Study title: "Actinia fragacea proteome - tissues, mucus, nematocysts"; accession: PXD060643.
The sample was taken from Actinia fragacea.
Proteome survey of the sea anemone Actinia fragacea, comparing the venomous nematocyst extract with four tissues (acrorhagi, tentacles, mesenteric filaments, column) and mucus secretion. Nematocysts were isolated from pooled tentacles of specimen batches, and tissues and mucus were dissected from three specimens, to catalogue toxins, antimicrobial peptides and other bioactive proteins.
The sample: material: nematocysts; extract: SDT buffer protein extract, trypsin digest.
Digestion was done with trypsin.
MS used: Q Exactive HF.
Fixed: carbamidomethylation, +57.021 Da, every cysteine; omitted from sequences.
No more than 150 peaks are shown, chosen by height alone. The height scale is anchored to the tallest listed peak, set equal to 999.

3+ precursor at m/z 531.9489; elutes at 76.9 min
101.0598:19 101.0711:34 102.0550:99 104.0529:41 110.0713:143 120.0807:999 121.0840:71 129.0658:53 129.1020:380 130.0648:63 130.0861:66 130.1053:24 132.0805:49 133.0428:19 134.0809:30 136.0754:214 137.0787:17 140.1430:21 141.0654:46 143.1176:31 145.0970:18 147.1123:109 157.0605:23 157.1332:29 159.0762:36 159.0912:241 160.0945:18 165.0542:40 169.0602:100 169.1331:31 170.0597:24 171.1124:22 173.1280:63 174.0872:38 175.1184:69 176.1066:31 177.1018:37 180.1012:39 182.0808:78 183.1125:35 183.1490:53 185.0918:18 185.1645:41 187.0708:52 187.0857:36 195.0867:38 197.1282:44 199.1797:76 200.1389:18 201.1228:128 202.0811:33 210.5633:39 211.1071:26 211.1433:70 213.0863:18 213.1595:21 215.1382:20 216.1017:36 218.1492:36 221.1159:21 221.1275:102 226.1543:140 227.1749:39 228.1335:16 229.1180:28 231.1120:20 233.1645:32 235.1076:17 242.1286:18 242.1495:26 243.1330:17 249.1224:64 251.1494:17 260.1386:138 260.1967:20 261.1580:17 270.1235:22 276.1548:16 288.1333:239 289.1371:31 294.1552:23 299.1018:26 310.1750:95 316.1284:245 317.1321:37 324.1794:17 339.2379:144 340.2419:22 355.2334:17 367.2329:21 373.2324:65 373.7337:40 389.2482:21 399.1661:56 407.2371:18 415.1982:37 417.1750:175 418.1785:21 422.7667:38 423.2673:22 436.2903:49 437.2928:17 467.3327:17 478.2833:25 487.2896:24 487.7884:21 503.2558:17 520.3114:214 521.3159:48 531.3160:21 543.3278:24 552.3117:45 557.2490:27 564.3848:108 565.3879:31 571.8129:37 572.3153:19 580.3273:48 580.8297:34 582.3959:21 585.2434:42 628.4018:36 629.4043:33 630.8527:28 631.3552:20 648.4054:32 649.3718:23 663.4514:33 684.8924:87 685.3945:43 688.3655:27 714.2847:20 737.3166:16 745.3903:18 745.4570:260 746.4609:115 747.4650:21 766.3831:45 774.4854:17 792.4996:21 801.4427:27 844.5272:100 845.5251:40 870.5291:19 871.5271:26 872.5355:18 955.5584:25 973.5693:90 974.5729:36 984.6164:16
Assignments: 182.08 y1 +Y; 310.18 y2 +K; 520.31 y4 +PL; 648.41 y5 +K; 745.46 y6 +P; 373.23 y6++; 844.53 y7 +V; 422.77 y7++; 973.57 y8 +E; 487.29 y8++; 580.33 y9++ +W; 630.85 y10++ +T; 187.07 b2 +EG; 955.56 y8-H2O; 478.28 y8-H2O++; 571.81 y9-NH3++; 169.06 b2-H2O; 316.13 b3-H2O; 417.18 b4-H2O; 102.06 a1; 159.08 a2; 169.13 int(VP-CO); 183.15 int(PL-CO); 197.13 int(VP); 201.12 int(EV-CO); 211.11 int(EV-H2O); 211.14 int(PL); 221.13 int(FT-CO); 226.15 int(PK); 229.12 int(EV); 231.11 int(FT-H2O); 249.12 int(FT); 260.14 int(TW-CO); 270.12 int(TW-H2O); 288.13 int(TW); 339.24 int(KPL); 415.20 int(WEV); 436.29 int(PKPL); 467.33 int(KPLK); 564.38 int(PKPLK); 120.08 immonium F; 136.08 immonium Y; 159.09 immonium W; 121.08 immonium F 13C; 137.08 immonium Y 13C; 160.09 immonium W 13C; 289.14 int(TW) 13C; 317.13 b3-H2O 13C; 340.24 int(KPL) 13C; 373.73 y6++ 13C; 418.18 b4-H2O 13C; 423.27 y7++ 13C; 437.29 int(PKPL) 13C; 487.79 y8++ 13C; 521.32 y4 13C; 565.39 int(PKPLK) 13C; 572.32 y9-NH3++ 13C; 580.83 y9++ 13C; 631.36 y10++ 13C; 746.46 y6 13C; 747.47 y6 13C2; 845.53 y7 13C; 974.57 y8 13C
Rank 1: EGFTWEVPKPLKY, 99%
Elemental formula: C78H112N16O20; Monoisotopic mass: 1592.8239 Da; Precursor error: +0.6 ppm; Backbone bonds with an ion: 10 of 12; Source protein: S-adenosylmethionine synthase (LOC116303936, A0A6P8IT70); Position in protein: 375-387; Precursor neutral mass: 1592.825 Da